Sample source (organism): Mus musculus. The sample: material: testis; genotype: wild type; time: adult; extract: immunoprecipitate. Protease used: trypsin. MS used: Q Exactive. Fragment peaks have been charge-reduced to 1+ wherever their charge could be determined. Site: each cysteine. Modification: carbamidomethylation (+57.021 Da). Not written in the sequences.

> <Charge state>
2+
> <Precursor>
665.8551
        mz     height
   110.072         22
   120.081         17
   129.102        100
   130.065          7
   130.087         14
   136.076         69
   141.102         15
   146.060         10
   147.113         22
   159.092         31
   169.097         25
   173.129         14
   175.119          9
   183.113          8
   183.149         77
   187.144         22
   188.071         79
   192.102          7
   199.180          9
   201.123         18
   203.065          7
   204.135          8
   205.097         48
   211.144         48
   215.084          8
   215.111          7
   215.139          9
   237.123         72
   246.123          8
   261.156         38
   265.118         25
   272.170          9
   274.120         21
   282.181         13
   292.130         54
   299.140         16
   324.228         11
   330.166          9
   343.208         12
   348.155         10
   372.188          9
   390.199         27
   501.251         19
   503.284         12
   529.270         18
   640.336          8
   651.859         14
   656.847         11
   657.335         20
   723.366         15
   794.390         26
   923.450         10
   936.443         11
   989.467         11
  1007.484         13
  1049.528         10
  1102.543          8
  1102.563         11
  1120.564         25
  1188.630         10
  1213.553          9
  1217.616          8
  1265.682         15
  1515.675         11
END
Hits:
1. LPISTPCTTVNK: probable
Elemental formula: C57H99N15O19S
Theoretical neutral mass: 1329.6962 Da
Precursor mass error: -0.4 ppm
Protein's organism: Mus musculus
Specificity: one end was not made by the enzyme
What each peak is:
m/z 147.113: y1
m/z 261.156: y2
m/z 1007.484: y9
m/z 1120.564: y10
m/z 1217.616: y11
m/z 211.144: b2
m/z 324.228: b3
m/z 129.102: y1-H2O
m/z 130.087: y1-NH3
m/z 989.467: y9-H2O
m/z 1102.563: y10-H2O
m/z 183.149: a2
m/z 656.847: p-H2O++